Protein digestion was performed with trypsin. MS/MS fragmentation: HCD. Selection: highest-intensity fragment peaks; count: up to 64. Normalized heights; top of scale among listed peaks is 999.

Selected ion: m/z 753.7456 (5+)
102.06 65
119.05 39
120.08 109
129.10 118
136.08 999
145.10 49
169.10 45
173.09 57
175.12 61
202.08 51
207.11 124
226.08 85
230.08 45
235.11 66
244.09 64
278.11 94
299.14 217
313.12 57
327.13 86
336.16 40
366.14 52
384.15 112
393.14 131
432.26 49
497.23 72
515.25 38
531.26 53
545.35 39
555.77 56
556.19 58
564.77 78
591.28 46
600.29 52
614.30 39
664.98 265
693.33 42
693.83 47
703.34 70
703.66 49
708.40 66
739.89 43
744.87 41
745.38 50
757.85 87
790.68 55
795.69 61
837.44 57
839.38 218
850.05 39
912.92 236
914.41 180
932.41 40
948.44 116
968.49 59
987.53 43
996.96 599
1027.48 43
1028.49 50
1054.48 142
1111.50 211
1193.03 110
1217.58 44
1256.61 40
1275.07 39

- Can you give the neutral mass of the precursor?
  Multiplying (m/z − 1.00728) by 5 gives a neutral mass of 3763.692 Da.

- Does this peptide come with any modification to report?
  Yes, this peptide has carbamidomethylation on C8 and carbamidomethylation on C22.

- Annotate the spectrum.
  175.12 y1 +R, 432.26 y3 +KE, 545.35 y4 +L, 708.40 y5 +Y, 837.44 y6 +E, 968.49 y7 +M, 1256.61 y9 +C[+57.0215]K, 693.33 y10²⁺ +E, 757.85 y11²⁺ +E, 839.38 y12²⁺ +Y, 912.92 y13²⁺ +F, 948.44 y14²⁺ +A, 996.96 y15²⁺ +P, 664.98 y15³⁺, 1054.48 y16²⁺ +D, 1111.50 y17²⁺ +N, 1193.03 y18²⁺ +Y, 795.69 y18³⁺, 850.05 y19³⁺ +Y, 244.09 b2 +EN, 515.25 b5 +SAL, 932.41 b8 +KEC[+57.0215], 1217.58 b11 +LTA, 226.08 b2-H2O, 313.12 b3-H2O, 384.15 b4-H2O, 497.23 b5-H2O, 914.41 b8-H2O, 1027.48 b9-H2O, 564.77 b10-H2O²⁺, 600.29 b11-H2O²⁺, 102.06 a1, 145.10 int(TA-CO), 169.10 int(PA), 173.09 int(TA), 202.08 int(NS), 207.11 int(AY-CO), 230.08 int(ND), 235.11 int(AY), 278.11 int(YN), 299.14 int(YY-CO), 327.13 int(YY), 336.16 int(TAY), 393.14 int(YND), 531.26 int(LKEC[+57.0215]), 120.08 imm. F, 136.08 imm. Y, 693.83 y10²⁺ isotope, 1028.49 b9-H2O isotope

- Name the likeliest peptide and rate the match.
  ENSALKEC[+57.0215]LTAYYNDPAFYEEC[+57.0215]KMEYLKER, 0.99

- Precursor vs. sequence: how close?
  The theoretical m/z is 753.7442, which gives an error of +1.9 ppm.